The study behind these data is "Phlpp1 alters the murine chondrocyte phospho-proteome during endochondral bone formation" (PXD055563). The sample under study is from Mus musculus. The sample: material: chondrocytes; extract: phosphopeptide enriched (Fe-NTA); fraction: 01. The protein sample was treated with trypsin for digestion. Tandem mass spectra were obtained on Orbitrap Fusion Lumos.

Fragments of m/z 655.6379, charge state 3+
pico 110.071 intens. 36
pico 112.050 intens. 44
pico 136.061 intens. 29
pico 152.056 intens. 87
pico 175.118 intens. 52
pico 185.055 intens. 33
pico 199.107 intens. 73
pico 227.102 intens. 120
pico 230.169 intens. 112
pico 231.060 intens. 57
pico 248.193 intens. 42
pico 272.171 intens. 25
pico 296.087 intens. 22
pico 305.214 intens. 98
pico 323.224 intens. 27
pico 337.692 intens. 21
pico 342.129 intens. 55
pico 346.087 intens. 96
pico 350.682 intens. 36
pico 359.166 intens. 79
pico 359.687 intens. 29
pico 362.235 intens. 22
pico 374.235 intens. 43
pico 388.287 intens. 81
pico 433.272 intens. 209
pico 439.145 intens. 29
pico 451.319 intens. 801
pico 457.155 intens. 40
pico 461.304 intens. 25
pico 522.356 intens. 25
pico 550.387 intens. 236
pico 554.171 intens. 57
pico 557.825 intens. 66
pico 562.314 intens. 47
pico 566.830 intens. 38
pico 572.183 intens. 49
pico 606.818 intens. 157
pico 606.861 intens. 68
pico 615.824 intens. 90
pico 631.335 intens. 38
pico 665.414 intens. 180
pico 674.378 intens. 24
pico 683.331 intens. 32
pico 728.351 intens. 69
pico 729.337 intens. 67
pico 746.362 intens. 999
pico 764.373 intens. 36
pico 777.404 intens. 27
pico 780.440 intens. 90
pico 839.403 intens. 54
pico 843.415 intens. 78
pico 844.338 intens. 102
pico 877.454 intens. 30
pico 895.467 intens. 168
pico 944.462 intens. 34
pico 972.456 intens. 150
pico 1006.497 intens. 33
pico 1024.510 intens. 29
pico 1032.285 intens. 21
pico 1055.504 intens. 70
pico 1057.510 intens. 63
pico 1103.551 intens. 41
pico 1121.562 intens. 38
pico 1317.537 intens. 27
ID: [TMTpro]-QES[Phospho]DPEDDDVK[TMTpro] 0.99
Molecular formula: C66[13C]14H128N15[15N]4O35P; Calculated monoisotopic mass: 1963.8909 Da; Backbone bonds with an ion: 9 of 10; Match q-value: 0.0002; Protein: Pinin (Pnn, O35691); Residues: 98-108; Organism: Mus musculus; Observed mass: 1963.892 Da; Order not shown by the fragments: S3-D4
Marked peaks:
199.11 int. PE-28
227.10 int. PE
231.06 int. DD
305.21 whole tag
342.13 int. DPE
346.09 int. DDD
433.27 b1
451.32 y1
457.16 int. DPED
550.39 y2
562.31 b2
572.18 int. PEDDD
631.34 b3-98
665.41 y3
746.36 b4-98
780.44 y4
843.42 b5-98
844.34 b4
877.45 y5-18
895.47 y5
972.46 b6-98
1006.50 y6-18
1024.51 y6
1103.55 y7-18
1121.56 y7
1317.54 b9-98